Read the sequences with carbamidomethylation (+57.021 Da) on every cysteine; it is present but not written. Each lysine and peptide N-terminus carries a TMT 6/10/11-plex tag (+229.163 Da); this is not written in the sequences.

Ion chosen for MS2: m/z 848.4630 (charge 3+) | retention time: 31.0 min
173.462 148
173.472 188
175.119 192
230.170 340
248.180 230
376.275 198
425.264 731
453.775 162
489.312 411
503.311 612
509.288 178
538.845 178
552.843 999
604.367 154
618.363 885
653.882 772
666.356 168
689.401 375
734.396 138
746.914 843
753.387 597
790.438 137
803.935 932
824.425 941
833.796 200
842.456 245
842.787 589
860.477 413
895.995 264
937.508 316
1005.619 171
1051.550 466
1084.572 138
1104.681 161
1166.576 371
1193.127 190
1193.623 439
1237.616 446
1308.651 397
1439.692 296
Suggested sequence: FKDGVVMAADNLASYGSLAR
Estimated confidence: 99%
Close rivals: none
Modified residues: only the fixed ones
Chemical formula: C107[13C]8H185N27[15N]2O33S
Monoisotopic mass: 2542.3619 Da
Precursor mass error: +2.1 ppm
Bond coverage: 13 of 19
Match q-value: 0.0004
Protein: Proteasome subunit beta (CTHT_0003730, G0RZP8)
Protein positions: 48-67
Order not shown by the fragments: F1-D3, Y15-A19
Peak assignments: y(1) = 175.119, cleaved tag = 230.170, b(3)(2+) = 425.264, b(4)(2+) = 453.775, b(5)(2+) = 503.311, b(6)(2+) = 552.843, b(7)(2+) = 618.363, b(8)(2+) = 653.882, y(6) = 666.356, b(9)(2+) = 689.401, b(10)(2+) = 746.914, y(7) = 753.387, b(11)(2+) = 803.935, y(8) = 824.425, precursor-H2O(3+) = 842.456, precursor-NH3(3+) = 842.787, b(12)(2+) = 860.477, b(13)(2+) = 895.995, y(9) = 937.508, b(5) = 1005.619, y(10) = 1051.550, b(6) = 1104.681, y(11) = 1166.576, y(12) = 1237.616, y(13) = 1308.651, y(14) = 1439.692

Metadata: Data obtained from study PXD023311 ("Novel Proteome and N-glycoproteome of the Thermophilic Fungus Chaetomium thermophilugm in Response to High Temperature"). The sample was prepared from Thermochaetoides thermophila. Experimental condition: strain: CGMCC 3.17990; material: mycelium; medium: CCM medium; time: 3 days growth; temperature: 30, 50 and 55 °C mixed in one TMT set; fraction: 2. The sample was digested using trypsin. Measured on Q Exactive Plus (HCD).